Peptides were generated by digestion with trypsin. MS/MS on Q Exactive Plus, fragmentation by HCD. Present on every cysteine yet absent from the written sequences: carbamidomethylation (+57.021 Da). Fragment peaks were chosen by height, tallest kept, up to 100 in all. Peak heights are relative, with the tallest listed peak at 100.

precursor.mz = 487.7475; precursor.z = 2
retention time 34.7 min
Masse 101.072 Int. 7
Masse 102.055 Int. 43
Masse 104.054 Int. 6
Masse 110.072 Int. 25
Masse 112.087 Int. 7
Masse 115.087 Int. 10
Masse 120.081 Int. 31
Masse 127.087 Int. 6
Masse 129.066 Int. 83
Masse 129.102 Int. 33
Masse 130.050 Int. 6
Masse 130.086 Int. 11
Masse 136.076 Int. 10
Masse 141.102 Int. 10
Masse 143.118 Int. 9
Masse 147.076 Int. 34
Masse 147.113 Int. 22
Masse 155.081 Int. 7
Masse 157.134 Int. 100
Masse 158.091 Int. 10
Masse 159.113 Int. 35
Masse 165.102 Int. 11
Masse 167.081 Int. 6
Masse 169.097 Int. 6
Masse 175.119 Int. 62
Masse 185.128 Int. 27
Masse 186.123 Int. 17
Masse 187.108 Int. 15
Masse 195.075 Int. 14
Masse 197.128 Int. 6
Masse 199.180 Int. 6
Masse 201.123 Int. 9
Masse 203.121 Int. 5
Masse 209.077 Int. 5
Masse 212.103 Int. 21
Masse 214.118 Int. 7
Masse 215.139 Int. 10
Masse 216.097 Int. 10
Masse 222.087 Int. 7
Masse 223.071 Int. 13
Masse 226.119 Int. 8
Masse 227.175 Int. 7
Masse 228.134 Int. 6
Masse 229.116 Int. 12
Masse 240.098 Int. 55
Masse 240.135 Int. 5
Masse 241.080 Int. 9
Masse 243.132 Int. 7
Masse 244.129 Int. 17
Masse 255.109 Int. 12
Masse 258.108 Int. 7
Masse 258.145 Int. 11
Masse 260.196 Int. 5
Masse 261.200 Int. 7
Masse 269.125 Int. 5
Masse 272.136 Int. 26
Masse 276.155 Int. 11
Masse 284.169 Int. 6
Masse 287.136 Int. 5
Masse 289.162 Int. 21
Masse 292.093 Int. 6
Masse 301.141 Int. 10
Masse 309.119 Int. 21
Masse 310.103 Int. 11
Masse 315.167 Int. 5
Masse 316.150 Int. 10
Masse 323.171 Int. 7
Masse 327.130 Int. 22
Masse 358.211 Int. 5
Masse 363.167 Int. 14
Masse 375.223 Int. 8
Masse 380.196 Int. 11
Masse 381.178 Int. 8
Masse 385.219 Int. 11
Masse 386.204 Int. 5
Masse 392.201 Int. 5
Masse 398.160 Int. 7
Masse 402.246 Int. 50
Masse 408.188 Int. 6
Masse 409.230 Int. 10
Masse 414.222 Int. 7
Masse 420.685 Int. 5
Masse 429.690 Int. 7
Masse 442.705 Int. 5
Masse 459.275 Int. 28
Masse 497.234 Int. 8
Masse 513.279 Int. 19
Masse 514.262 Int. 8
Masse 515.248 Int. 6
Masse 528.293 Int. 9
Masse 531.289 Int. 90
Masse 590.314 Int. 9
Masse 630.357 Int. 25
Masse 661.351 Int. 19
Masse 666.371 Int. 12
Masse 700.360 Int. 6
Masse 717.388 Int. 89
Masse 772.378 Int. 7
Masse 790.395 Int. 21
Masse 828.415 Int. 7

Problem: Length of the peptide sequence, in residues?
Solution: Residue count: 8.

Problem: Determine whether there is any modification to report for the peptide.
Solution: Negative.

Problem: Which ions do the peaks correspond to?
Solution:
- 175.119: y1+ +R
- 289.162: y2+ +N
- 402.246: y3+ +L
- 531.289: y4+ +E
- 630.357: y5+ +V
- 717.388: y6+ +S
- 258.108: b2+ +EQ
- 158.091: y1-NH3+
- 272.136: y2-NH3+
- 385.219: y3-NH3+
- 513.279: y4-H2O+
- 514.262: y4-NH3+
- 700.360: y6-NH3+
- 828.415: y7-NH3+
- 414.222: y7-H2O++
- 240.098: b2-H2O+
- 241.080: b2-NH3+
- 327.130: b3-H2O+
- 102.055: a1+
- 315.167: int QSV
- 316.150: int SVE
- 101.072: Imm-Q
- 112.087: Imm-R-NH3

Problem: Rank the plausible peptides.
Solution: EQSVELNR
Reliability: very high
Alternative assignments: none in contention

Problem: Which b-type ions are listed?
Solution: b2.